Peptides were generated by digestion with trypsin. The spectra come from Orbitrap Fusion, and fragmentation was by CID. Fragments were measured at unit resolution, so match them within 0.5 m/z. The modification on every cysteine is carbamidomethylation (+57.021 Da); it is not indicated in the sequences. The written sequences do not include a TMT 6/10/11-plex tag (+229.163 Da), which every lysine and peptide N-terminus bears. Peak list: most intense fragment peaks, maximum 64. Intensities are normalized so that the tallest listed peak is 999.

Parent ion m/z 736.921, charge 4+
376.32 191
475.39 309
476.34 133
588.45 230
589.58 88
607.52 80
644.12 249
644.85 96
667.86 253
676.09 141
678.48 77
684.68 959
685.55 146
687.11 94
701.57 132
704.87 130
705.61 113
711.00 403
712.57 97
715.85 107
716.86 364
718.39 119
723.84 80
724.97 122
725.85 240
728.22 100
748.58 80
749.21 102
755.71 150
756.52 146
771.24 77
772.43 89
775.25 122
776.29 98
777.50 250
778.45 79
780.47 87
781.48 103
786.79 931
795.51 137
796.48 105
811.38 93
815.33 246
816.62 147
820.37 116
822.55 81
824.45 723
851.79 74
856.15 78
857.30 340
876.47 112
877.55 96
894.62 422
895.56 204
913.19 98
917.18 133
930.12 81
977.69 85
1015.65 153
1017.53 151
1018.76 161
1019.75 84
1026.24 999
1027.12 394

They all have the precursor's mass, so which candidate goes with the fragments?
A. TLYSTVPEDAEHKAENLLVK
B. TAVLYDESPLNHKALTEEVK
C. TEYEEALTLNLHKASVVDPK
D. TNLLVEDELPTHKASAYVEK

The answer is TLYSTVPEDAEHKAENLLVK, option A. b and y ions matched in the spectrum: 24 for A, 13 for B, 10 for C and 6 for D.

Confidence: almost certain, 99%
What each peak is: 376.32 -> y1, 475.39 -> y2, 476.34 -> y2 M+1, 588.45 -> y3, 589.58 -> y3 M+1, 607.52 -> b3, 684.68 -> y14+++, 687.11 -> y8++, 701.57 -> y4, 711.00 -> b15+++, 718.39 -> b11++, 755.71 -> y9++, 777.50 -> b5-H2O, 778.45 -> b5-H2O M+1, 786.79 -> b12++ or b17+++, 795.51 -> b5, 824.45 -> b18+++, 857.30 -> b19+++, 894.62 -> b6, 895.56 -> b6 M+1, 913.19 -> y12++, 977.69 -> y13++, 1015.65 -> y7, 1026.24 -> y14++